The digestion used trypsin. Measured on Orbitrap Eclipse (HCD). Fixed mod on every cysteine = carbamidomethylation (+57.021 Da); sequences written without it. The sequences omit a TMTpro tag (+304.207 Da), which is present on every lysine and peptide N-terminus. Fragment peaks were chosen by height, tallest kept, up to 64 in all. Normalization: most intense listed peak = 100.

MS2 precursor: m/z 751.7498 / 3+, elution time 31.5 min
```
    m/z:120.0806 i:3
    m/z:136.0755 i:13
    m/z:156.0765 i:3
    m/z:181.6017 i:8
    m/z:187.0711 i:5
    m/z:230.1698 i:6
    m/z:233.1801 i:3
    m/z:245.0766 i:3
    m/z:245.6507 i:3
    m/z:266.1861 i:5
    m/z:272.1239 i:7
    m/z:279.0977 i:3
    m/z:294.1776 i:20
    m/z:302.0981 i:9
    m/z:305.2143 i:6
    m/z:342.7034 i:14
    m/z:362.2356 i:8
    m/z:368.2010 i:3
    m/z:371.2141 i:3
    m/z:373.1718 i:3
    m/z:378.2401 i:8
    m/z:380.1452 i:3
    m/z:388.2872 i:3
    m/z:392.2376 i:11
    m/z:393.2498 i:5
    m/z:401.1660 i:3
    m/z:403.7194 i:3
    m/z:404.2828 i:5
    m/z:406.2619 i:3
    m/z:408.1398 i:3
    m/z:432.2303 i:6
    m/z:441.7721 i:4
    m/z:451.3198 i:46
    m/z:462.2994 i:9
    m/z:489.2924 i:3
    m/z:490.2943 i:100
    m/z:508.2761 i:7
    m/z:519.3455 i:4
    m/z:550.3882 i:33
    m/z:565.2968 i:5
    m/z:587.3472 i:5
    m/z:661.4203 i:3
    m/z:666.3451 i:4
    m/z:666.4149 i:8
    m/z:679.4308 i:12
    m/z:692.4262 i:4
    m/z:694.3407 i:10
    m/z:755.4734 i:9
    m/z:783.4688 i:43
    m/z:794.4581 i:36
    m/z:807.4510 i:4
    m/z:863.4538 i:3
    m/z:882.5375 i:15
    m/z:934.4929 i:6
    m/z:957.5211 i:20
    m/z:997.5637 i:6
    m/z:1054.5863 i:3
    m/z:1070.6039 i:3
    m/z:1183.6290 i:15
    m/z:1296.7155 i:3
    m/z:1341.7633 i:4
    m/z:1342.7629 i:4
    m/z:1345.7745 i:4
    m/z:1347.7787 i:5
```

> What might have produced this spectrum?
GQPPVVDGELYN(deam)EVK, 0.99

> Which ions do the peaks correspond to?
136.08 [Imm-Y]; 187.07 [int(GE)]; 245.08 [int(N(deam)E)]; 272.12 [int(VDG)]; 279.10 [int(YN(deam))]; 302.10 [int(DGE)]; 305.21 [cleaved tag]; 362.24 [b1+]; 393.25 [int(PPVV)]; 401.17 [int(VDGE)]; 408.14 [int(YN(deam)E)]; 451.32 [y1+]; 462.30 [a2+]; 490.29 [b2+]; 508.28 [int(PPVVD)]; 550.39 [y2+]; 565.30 [int(PPVVDG)]; 587.35 [b3+]; 661.42 [y3-H2O+]; 679.43 [y3+]; 755.47 [a5+]; 783.47 [b5+]; 794.46 [y4+]; 882.54 [b6+]; 957.52 [y5+]; 997.56 [b7+]; 1054.59 [b8+]; 1070.60 [y6+]; 1183.63 [b9+]; 1296.72 [b10+]

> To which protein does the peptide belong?
Nuclear migration protein nudC (Nudc, O35685), residues 214 to 228.

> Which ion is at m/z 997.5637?
That's b7+ at m/z 997.5637, in other words the first 7 residues (GQPPVVD), charge 1+.

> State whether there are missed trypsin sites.
None.

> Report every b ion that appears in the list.
b1, b2, b3, b5, b6, b7, b8, b9 and b10.